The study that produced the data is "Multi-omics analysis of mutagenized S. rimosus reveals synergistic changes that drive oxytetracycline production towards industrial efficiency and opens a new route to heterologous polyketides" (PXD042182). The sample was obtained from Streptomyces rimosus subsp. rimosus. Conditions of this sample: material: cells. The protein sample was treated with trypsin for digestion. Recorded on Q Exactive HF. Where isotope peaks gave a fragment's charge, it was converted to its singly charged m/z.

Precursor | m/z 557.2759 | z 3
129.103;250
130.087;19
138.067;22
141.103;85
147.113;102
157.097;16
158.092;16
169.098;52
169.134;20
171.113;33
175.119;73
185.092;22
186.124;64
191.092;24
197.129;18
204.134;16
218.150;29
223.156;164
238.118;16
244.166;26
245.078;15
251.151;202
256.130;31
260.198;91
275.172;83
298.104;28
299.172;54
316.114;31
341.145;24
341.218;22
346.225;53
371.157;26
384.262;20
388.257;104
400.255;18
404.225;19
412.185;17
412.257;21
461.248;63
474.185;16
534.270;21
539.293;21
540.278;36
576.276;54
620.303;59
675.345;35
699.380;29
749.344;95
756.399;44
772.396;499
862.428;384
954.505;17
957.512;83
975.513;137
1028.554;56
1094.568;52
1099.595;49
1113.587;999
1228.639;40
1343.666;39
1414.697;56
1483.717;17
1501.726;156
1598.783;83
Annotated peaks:
175.119 y1
461.248 y4
576.276 y5
675.345 y6
772.396 y7
957.512 y9
1028.554 y10
1099.595 y11
1228.639 y12
1343.666 y13
1414.697 y14
1501.726 y15
1598.783 y16
169.098 b2
256.130 b3
158.092 y1-NH3
1483.717 y15-H2O
238.118 b3-H2O
141.103 a2
298.104 int(ADE-H2O)
316.114 int(ADE)
371.157 int(PSAD)
Top hit: APSADEAAGKPVDNATR
Chance of being right: 99%
Mods: none
Chemical formula: C68H112N22O27
Monoisotopic mass: 1668.8067 Da
Mass error: -0.5 ppm
Explained intensity: 31%
Bond coverage: 13 of 16
Measured neutral mass: 1668.806 Da